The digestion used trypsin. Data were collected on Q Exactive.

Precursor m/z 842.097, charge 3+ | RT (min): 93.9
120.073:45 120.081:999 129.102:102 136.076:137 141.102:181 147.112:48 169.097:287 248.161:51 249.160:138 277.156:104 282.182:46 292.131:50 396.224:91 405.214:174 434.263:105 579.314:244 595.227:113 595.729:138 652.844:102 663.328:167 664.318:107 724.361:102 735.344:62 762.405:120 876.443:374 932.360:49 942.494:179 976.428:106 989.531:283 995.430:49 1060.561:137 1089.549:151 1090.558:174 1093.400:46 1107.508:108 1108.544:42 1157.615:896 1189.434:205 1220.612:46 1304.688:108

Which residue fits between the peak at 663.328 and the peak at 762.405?
The match is valine (V): gap 99.077, residue mass 99.068.

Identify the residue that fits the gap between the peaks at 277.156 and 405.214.
Taking the difference yields 128.058, in agreement with glutamine (Q), residue mass 128.059.

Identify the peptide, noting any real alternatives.
LYQMQAN(+0.98)GSLLFPAINVNDSVTK
Conf.: 95%
Could also be: none

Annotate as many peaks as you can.
120.081 -> imm. F; 129.102 -> y_1-H2O+; 136.076 -> imm. Y; 141.102 -> internal PA-CO; 147.112 -> y_1+; 169.097 -> internal PA; 248.161 -> y_2+; 249.160 -> a_2+; 277.156 -> b_2+; 282.182 -> internal PAI; 292.131 -> internal YQ; 396.224 -> internal PAIN; 405.214 -> b_3+; 434.263 -> y_4+; 579.314 -> y_11++; 652.844 -> y_12++; 663.328 -> y_6+; 664.318 -> b_5+; 735.344 -> b_6+; 762.405 -> y_7+; 876.443 -> y_8+; 976.428 -> b_9-H2O+; 989.531 -> y_9+; 1060.561 -> y_10+; 1107.508 -> b_10+; 1157.615 -> y_11+; 1220.612 -> b_11+; 1304.688 -> y_12+

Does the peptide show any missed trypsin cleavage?
No missed sites.

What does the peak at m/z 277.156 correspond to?
That's b_2+ at m/z 277.156, in other words the first 2 residues (LY), charge 1+.